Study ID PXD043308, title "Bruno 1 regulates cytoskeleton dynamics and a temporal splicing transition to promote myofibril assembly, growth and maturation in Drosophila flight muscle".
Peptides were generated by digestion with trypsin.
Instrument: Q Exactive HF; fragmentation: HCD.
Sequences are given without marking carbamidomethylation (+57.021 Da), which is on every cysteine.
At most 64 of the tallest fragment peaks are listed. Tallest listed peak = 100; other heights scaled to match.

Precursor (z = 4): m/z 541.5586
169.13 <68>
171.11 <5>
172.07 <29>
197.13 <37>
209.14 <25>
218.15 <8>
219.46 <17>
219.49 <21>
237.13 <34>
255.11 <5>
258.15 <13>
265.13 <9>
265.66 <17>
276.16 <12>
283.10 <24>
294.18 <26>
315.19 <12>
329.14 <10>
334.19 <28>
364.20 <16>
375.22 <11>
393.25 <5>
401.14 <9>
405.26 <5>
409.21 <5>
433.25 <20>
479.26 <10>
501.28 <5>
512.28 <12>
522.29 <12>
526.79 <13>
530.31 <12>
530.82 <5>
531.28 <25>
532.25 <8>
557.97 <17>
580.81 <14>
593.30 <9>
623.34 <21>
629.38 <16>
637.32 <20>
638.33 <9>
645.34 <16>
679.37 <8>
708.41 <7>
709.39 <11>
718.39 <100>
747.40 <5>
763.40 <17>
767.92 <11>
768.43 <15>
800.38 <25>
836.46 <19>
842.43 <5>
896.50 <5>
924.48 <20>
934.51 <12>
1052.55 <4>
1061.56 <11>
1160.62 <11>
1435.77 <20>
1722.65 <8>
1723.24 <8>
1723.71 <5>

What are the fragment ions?
y2 (276.16), y3 (375.22), y4 (512.28), y6 (708.41), y9^2 (530.82), y12 (1435.77), y12^2 (718.39), y12^3 (479.26), y13^2 (767.92), y14^2 (836.46), y14^3 (557.97), y16^2 (934.51), y16^3 (623.34), b2 (197.13), b4 (393.25), b6 (629.38), b6^2 (315.19), y2-H2O (258.15), b14-NH3^2 (768.43), a2 (169.13), internal VH-CO (209.14), internal VH (237.13), internal PVP (294.18), internal PVH (334.19), internal VPVH (433.25), internal PVPVH (530.31), internal PYDR (532.25)

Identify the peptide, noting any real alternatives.
VPVPVHVPYDRPVPVHVEK, confident, 99%

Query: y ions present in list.
y2, y3, y4, y6, y9, y12, y13, y14 and y16.

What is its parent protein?
RH73259p (Vajk1, Q9V3G8), residues 249 to 267.